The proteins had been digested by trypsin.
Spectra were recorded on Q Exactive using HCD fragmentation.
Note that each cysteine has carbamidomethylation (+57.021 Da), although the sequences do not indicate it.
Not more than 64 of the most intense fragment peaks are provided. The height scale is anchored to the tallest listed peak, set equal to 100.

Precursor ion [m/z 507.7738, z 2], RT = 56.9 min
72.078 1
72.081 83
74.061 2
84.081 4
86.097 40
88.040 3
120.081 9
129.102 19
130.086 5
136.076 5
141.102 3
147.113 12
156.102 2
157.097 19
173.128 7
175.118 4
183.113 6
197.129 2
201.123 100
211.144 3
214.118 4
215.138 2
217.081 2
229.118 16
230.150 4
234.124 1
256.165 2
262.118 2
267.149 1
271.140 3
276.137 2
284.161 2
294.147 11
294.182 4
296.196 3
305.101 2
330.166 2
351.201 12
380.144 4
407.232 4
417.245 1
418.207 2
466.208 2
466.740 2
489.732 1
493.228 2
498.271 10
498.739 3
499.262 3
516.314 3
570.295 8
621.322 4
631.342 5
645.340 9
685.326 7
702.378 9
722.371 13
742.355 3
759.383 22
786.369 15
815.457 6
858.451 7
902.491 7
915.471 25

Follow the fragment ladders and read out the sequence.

The precursor m/z of 507.7738 at charge 2+ translates to a neutral mass of 1013.533 Da.

y ions read from the C-terminal end; the starting point is water plus a proton (19.018):
y1 147.113: +128.095 = K
y2 294.182: +147.069 = F
y3 351.201: +57.019 = G
y4 498.271: +147.070 = F
y5 645.340: +147.069 = F
y6 759.383: +114.043 = N
y7 858.451: +99.068 = V
y8 915.471: +57.020 = G
The gap from the last y ion to the whole peptide (MH+) is 99.07, which corresponds to V

b series, read from the N-terminus, starting from a proton (1.007):
b 157.097: +156.090 = a gap consistent with R, or G + V
b 256.165: +99.068 = V

Assigned peptide VGVNFFGFK, theoretical mass 1013.533 Da.

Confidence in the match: confident
Identified fragments:
* 72.081 = imm(V)
* 915.471 = y8
* 759.383 = y6
* 157.097 = b2
* 129.102 = a2
* 351.201 = y3
* 147.113 = y1
* 498.271 = y4
* 120.081 = imm(F)
* 645.340 = y5
* 858.451 = y7
* 130.086 = y1-NH3
* 214.118 = int(VN)
* 294.182 = y2
* 84.081 = imm(K-NH3)
* 742.355 = y6-NH3
* 271.140 = int(GVN)
* 499.262 = precursor-NH3++
* 262.118 = int(NF)
* 418.207 = int(GVNF)
* 466.208 = int(NFFG)
* 256.165 = b3
* 234.124 = int(NF-CO)
Probable second peptide in the scan: ISLADVLER/2 at m/z 508.29, with y1 175.118, b2 201.123, y3 417.245, y4 516.314, y5 631.342, y6 702.378, y7 815.457, y8 902.491